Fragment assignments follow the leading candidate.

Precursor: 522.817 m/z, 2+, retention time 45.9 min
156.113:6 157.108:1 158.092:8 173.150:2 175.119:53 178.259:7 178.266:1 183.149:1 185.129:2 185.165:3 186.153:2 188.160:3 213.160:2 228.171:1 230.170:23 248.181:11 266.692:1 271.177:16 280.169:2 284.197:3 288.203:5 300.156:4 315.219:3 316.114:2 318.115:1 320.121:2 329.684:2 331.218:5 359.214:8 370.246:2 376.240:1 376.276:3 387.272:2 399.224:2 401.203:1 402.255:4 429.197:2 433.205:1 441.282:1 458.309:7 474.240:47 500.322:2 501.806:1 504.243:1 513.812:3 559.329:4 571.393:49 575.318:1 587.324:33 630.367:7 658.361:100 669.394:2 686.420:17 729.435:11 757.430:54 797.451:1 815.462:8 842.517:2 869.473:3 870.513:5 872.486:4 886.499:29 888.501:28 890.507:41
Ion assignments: 175.119 y1+ +R; 288.203 y2+ +I; 387.272 y3+ +V; 458.309 y4+ +A; 571.393 y5+ +I; 686.420 y6+ +D; 359.214 b1+ +(tmt)-E; 474.240 b2+ +D; 587.324 b3+ +I; 658.361 b4+ +A; 757.430 b5+ +V; 870.513 b6+ +I; 157.108 y1-H2O+; 158.092 y1-NH3+; 271.177 y2-NH3+; 370.246 y3-NH3+; 441.282 y4-NH3+; 669.394 y6-NH3+; 331.218 a1+; 559.329 a3+; 630.367 a4+; 729.435 a5+; 842.517 a6+; 513.812 prec-H2O++; 185.129 internal-IA; 185.165 internal-VI-CO; 213.160 internal-VI; 284.197 internal-IAV; 300.156 internal-DIA; 399.224 internal-DIAV; 230.170 tag ion
Best match: (tmt)-EDIAVIR (confidence 99%)
Mods: a TMT 6/10/11-plex tag on the N-terminus; Matched intensity: 73%; Observed mass: 1043.619 Da

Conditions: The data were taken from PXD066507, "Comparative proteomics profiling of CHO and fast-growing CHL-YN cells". The material is from Cricetulus griseus. Sample details: tmt channels: CHO-K1-IgG cells, CHL-YN-IgG cells, lung tissue (triplicates); fraction: 23. The peptides come from proteins digested with trypsin. The instrument was Orbitrap Fusion Lumos, and the fragmentation method was HCD.